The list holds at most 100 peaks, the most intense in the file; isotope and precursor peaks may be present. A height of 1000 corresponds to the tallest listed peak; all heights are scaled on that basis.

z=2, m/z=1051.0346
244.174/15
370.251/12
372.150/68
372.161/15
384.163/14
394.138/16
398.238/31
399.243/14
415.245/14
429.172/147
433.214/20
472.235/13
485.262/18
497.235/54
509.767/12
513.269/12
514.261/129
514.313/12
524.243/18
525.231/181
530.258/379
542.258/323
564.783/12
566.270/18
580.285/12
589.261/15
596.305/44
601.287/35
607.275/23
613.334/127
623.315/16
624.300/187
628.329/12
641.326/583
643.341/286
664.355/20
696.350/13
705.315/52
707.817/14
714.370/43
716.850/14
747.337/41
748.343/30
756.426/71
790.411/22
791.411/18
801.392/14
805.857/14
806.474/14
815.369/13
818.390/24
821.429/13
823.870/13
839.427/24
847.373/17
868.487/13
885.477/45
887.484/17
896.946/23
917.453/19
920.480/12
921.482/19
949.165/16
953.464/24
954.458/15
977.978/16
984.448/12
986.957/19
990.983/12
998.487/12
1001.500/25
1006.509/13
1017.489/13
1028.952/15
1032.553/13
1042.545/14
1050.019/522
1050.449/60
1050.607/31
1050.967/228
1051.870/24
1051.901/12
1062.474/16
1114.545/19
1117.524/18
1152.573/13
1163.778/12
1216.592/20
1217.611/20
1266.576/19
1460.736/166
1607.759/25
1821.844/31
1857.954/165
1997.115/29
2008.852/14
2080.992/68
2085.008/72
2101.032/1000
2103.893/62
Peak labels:
641.326 → b(6)
530.258 → y(5)
542.258 → b(5)
643.341 → y(6)
624.300 → b(6)-NH3
525.231 → b(5)-NH3
1460.736 → y(13)
1857.954 → y(17)
429.172 → b(4)
514.261 → a(5)
613.334 → a(6)
756.426 → y(7)
372.150 → b(3)
705.315 → int(PTDYVE)
885.477 → y(8)
398.238 → int(QGLV)
839.427 → b(8)
1216.592 → b(11)
1117.524 → b(10)
524.243 → b(5)-H2O
623.315 → b(6)-H2O
399.243 → int(QGLV) isotope
821.429 → b(8)-H2O
920.480 → y(17)-H2O++
Proposed peptide: (+57.02)-GEQGLVPTDYVEILPNDGK (55%) / GE(+57.02)QGLVPTDYVEILPNDGK (15%)

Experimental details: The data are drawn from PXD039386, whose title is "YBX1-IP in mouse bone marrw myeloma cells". organism=Mus musculus. Recorded for this sample: material: bone marrow myeloma cells; treatment: immunoprecipitation with anti-YBX1 antibody; extract: YBX1 immunoprecipitate, in-gel trypsin digest. Proteolytic enzyme: trypsin. Tandem mass spectra were obtained on Q Exactive HF by means of CID fragmentation.